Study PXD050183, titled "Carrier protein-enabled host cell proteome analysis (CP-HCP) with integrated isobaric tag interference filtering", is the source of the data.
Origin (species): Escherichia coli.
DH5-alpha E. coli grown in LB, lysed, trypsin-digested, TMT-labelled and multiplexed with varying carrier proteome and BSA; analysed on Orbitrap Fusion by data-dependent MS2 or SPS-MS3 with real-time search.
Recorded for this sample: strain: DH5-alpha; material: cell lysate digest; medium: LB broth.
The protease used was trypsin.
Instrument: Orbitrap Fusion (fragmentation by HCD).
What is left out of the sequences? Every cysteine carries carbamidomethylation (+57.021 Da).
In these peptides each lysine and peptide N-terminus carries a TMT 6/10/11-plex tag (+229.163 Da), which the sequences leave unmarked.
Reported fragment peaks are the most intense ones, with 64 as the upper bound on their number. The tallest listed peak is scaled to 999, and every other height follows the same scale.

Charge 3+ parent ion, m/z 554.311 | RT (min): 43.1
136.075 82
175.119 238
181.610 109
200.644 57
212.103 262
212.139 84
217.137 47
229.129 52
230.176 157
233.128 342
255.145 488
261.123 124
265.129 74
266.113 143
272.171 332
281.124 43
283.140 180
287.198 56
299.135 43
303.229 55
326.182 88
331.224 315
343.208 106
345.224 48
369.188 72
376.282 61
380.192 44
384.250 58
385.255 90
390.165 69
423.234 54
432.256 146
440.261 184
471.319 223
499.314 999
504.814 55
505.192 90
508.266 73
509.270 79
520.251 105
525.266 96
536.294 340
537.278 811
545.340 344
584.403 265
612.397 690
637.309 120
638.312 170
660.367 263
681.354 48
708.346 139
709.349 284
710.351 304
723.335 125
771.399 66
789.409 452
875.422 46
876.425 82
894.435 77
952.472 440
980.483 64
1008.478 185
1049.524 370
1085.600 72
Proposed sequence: TPAIPYEDLSVAR - high
Monoisotopic mass: 1659.9035 Da
Backbone bonds with an ion: 8 of 12
From protein: D-amino acid dehydrogenase (dadA, P0A6J7)
Residues: 402-414
Precursor neutral mass: 1659.911 Da
Annotation: 612.397: b4, 789.409: y7, 952.472: y8, 1049.524: y9, 545.340: y5, 233.128: internal PY-28, 660.367: y6, 175.119: y1, 432.256: y4, 261.123: internal PY, 525.266: y9^2+, 505.192: internal PYED, 136.075: Imm-Y, 390.165: internal PYE, 771.399: y7-18, 229.129: y2-17, 345.224: y3